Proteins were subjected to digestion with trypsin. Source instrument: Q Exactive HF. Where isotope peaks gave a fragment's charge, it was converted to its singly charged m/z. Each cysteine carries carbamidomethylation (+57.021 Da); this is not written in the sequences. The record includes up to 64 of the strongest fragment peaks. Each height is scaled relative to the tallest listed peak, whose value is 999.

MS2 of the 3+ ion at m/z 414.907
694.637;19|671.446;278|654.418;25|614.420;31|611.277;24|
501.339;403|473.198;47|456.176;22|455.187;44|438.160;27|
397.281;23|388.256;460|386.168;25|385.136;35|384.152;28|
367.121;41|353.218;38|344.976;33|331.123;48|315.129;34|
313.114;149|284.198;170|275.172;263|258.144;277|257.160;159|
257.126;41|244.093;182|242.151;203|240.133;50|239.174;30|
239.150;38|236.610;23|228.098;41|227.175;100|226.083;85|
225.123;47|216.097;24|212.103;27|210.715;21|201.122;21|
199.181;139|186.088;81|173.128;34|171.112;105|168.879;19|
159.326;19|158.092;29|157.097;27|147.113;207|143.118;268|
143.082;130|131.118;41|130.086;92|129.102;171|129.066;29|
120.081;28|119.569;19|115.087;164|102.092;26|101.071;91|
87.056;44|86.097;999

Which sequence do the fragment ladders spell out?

The neutral mass calculated from the precursor m/z 414.907 and charge 3+ is 1241.699 Da.

The y series goes from the C-terminus, and its starting value is water plus a proton (19.018):
y1 147.113: +128.095 = K
y2 275.172: +128.059 = Q
y3 388.256: +113.084 = L/I
y4 501.339: +113.083 = L/I
y5 614.420: +113.081 = L/I
y6 671.446: +57.026 = G
Spacing between the final y ion and MH+: 571.26 = an open gap

b ions: N-terminus first, starting mass one proton (1.007):
b2 143.082: +142.075 = a gap consistent with A + A
b3 257.126: +114.044 = N
b4 386.168: +129.042 = E
b5 473.198: +87.030 = S

b 473.198 plus y 671.446 differs from the neutral mass plus two protons by 99.07 = V

These singly charged ions give only part of the sequence: [gap 142.075]NESVGLLLQK. Any L could be I.

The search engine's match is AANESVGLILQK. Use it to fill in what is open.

142.075 Da is AA, whose residues add up to 142.074.
Its calculated mass is 1241.698 Da, and the precursor gives 1241.699.

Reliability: 99%
Ions assigned: immonium L/I = 86.097, immonium N = 87.056, immonium Q = 101.071, a2 = 115.087, y1-18 = 129.102, y1-17 = 130.086, b2 = 143.082, int GL-28 = 143.118, y1 = 147.113, int VG = 157.097, int AN-28 = 158.092, int GL = 171.112, int AN = 186.088, int LI-28 = 199.181, int NE-28 = 216.097, int NE-18 = 226.083, int LI = 227.175, int LQ = 242.151, int NE = 244.093, b3 = 257.126, y2-18 = 257.160, y2-17 = 258.144, y2 = 275.172, int GLI = 284.198, int NES-18 = 313.114, int ANE = 315.129, int NES = 331.123, b4 = 386.168, y3 = 388.256, int GLIL = 397.281, b5-18 = 455.187, b5-17 = 456.176, b5 = 473.198, y4 = 501.339, b7-18 = 611.277, y5 = 614.420, y6-17 = 654.418, y6 = 671.446